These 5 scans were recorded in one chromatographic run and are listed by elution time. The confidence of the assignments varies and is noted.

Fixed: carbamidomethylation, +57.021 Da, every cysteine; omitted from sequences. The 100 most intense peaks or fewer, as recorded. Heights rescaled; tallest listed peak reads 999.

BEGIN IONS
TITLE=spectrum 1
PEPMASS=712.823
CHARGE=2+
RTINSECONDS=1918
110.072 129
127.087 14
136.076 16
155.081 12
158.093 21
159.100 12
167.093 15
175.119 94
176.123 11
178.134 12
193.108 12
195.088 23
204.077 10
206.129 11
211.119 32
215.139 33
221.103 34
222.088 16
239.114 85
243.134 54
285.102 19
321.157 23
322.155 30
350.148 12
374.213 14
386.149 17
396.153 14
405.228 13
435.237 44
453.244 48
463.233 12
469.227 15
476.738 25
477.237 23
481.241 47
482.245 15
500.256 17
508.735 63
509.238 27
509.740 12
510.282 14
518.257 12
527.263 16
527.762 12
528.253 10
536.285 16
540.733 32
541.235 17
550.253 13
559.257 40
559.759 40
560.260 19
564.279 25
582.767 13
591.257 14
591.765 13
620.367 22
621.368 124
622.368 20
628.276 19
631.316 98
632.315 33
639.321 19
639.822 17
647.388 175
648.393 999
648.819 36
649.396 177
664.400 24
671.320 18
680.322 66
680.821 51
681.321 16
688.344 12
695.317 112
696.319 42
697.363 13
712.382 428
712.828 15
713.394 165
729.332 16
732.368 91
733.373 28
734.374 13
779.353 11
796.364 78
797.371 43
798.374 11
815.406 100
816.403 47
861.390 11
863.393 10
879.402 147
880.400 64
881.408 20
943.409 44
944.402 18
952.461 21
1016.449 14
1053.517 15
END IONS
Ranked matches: unassigned

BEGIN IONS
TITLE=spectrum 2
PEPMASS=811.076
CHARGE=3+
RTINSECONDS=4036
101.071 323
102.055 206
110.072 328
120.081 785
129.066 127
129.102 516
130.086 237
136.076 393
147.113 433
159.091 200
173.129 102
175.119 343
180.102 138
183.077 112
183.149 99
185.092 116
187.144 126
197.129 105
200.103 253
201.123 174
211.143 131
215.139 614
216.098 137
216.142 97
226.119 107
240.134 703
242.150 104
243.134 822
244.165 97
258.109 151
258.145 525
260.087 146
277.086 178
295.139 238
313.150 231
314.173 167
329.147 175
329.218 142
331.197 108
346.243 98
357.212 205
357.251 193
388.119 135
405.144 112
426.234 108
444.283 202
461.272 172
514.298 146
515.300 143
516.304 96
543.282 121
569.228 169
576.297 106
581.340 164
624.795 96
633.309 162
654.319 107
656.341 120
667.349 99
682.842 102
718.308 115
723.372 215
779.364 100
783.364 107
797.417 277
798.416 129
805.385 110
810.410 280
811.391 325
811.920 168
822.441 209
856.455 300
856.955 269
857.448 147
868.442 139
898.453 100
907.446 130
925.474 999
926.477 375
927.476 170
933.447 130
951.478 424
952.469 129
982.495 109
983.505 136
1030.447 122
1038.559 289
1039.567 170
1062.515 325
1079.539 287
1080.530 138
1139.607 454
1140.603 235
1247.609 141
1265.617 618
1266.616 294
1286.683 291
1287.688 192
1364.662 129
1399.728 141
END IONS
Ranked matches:
1) LEAQEM(ox)PSQLFTLGASEHSPLK at M+2 (secure, 99%)
Mods: oxidation on M6
Calculated monoisotopic mass: 2428.1944 Da
Protein's organism: Homo sapiens
Explained peaks:
101.071,immonium Q
102.055,immonium E
110.072,immonium H
120.081,immonium F
129.102,y1-H2O
130.086,y1-NH3
147.113,y1
215.139,a2
216.098,internal GAS
216.142,a2 isotope
242.150,internal LGA
243.134,b2
295.139,internal PSQ-H2O
313.150,internal PSQ
314.173,b3
329.147,internal EAQ
357.251,y3
405.144,internal QEM(ox)
426.234,internal PSQL
444.283,y4
581.340,y5
718.308,b6
797.417,y7
798.416,y7 isotope
810.410,precursor+++
856.455,y16++
856.955,y16++ isotope
868.442,y8
925.474,y9
926.477,y9 isotope
927.476,y9 2nd isotope
1030.447,b9
1038.559,y10
1039.567,y10 isotope
1079.539,b10-CH4SO
1139.607,y11
1140.603,y11 isotope
1286.683,y12
1287.688,y12 isotope

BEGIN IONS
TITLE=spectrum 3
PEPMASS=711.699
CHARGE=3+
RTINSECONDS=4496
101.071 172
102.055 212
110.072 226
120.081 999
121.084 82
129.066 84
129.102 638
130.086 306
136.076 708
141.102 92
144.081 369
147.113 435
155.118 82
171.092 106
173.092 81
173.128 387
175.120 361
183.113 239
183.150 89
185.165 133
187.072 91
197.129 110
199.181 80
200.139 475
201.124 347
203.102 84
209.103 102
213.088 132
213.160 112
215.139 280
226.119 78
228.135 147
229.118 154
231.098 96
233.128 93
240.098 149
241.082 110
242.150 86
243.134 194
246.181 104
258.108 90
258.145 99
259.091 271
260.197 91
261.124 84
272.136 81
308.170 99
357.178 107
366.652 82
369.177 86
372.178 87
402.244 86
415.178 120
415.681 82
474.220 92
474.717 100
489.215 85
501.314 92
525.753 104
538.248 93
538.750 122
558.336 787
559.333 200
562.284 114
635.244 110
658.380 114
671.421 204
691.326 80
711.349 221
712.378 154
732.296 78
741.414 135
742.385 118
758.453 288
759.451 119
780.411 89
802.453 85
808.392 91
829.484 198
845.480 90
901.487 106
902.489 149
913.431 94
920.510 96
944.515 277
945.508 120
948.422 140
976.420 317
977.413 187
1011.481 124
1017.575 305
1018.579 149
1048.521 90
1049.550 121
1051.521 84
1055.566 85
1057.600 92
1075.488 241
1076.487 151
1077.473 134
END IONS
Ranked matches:
1) SM(ox)ERDPPFVLDASLGVINR at M+1 (secure, 99%)
Mods: oxidation on M2
Calculated monoisotopic mass: 2131.0732 Da
Protein's organism: Homo sapiens
Explained peaks:
102.055,immonium E
120.081,immonium F
121.084,immonium F isotope
175.120,y1
258.145,internal SLG
272.136,y2-NH3
366.652,b6++
402.244,y3
415.178,b7++
415.681,b7++ isotope
501.314,y4
538.248,b9++
538.750,b9++ isotope
558.336,y5
635.244,b5
671.421,y6
732.296,b6
758.453,y7
759.451,y7 isotope
829.484,y8
944.515,y9
948.422,a8
976.420,b8
1057.600,y10
1075.488,b9
1076.487,b9 isotope

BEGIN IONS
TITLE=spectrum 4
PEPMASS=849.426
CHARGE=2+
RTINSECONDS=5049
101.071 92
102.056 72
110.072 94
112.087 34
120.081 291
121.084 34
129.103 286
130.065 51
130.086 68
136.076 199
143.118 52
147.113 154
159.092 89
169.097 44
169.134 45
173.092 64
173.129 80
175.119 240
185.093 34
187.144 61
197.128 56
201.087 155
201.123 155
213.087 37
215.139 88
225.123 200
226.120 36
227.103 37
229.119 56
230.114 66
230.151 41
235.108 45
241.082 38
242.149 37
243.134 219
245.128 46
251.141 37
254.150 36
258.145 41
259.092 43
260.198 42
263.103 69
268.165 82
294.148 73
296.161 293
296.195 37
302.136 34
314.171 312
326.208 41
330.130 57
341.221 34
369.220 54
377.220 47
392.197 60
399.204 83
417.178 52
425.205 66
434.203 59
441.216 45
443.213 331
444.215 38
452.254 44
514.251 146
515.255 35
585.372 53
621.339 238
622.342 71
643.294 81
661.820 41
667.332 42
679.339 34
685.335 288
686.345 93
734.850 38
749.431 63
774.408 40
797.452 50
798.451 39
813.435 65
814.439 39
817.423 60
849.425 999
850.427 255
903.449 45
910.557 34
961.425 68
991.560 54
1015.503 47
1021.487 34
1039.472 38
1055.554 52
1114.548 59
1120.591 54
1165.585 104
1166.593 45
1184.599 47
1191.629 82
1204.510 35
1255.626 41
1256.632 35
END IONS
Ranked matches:
1) (fo)-LTAEAEELKPFFM(ox)K (probable, 90%)
Mods: formylation on the N-terminus and oxidation on M13
Calculated monoisotopic mass: 1696.8382 Da
Protein's organism: Homo sapiens
Explained peaks:
102.056,immonium E
120.081,immonium F
121.084,immonium F isotope
129.103,y1-H2O
130.086,y1-NH3
147.113,y1
215.139,a2
225.123,b2-H2O
230.151,y2-CH4SO
243.134,b2
294.148,y2
296.161,b3-H2O
302.136,internal TAE
314.171,b3
330.130,internal EAE
377.220,y3-CH4SO
392.197,internal PFF
425.205,b4-H2O
441.216,y3
443.213,b4
444.215,b4 isotope
514.251,b5
515.255,b5 isotope
621.339,y5-CH4SO
622.342,y5-CH4SO isotope
643.294,b6
685.335,y5
686.345,y5 isotope
749.431,y6-CH4SO
813.435,y6
814.439,y6 isotope
817.423,precursor-CH4SO++
849.425,precursor++
991.560,y8-CH4SO
1055.554,y8
1184.599,y9

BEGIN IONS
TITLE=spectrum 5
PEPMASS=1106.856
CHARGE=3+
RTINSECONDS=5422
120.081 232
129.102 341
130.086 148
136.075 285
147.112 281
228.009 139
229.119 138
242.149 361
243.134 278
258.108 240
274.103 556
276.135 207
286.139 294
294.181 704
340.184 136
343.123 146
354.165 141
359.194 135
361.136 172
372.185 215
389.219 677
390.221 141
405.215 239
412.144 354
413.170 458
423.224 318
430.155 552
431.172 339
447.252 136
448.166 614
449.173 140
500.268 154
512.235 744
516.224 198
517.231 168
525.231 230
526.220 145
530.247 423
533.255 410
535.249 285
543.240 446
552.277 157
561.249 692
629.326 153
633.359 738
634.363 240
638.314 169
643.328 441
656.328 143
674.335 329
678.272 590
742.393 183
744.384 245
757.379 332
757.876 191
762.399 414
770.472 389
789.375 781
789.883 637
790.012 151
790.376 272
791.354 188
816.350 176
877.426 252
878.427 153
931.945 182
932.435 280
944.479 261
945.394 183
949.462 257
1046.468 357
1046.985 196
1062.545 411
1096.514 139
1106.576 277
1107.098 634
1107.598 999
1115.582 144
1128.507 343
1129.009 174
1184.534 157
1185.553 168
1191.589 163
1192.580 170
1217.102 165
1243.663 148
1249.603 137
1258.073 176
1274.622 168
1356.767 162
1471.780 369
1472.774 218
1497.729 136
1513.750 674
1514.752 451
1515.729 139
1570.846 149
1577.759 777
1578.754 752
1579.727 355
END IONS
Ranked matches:
1) SSTGDIIQFIYGGDGLDPAAM(ox)EGKDEPLEFK at M+2 (secure, 98%)
Mods: oxidation on M21
Calculated monoisotopic mass: 3315.5493 Da
Protein's organism: Homo sapiens
Explained peaks:
120.081,immonium F
129.102,y1-H2O
130.086,y1-NH3
136.075,immonium Y
147.112,y1
258.108,b3-H2O
274.103,internal TGD
286.139,internal GDI
294.181,y2
340.184,internal EPL
361.136,internal STGD
389.219,internal IQF
390.221,internal IQF isotope
405.215,y3-H2O
423.224,y3
430.155,b5-H2O
448.166,b5
449.173,b5 isotope
533.255,a6
543.240,b6-H2O
552.277,internal QFIY
561.249,b6
633.359,y5
634.363,y5 isotope
656.328,b7-H2O
674.335,b7
744.384,y6-H2O
757.379,y14-CH4SO++
757.876,y14-CH4SO++ isotope
762.399,y6
789.375,y14++
789.883,y14++ isotope
877.426,y7
878.427,y7 isotope
931.945,y17++
932.435,b9-NH3
949.462,b9
1046.468,y20++
1062.545,b10
1184.534,y22++
1191.589,y10
1258.073,y23++
1274.622,y11-CH4SO
1513.750,y14-CH4SO
1514.752,y14-CH4SO isotope
1577.759,y14
1578.754,y14 isotope

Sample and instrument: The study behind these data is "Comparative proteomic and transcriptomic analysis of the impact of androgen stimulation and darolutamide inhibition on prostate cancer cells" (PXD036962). Sample source (organism): Homo sapiens. Experimental condition: strain: VCaP; material: prostate cancer cell line. Digestion was done with trypsin. Setup: Q Exactive Plus, HCD.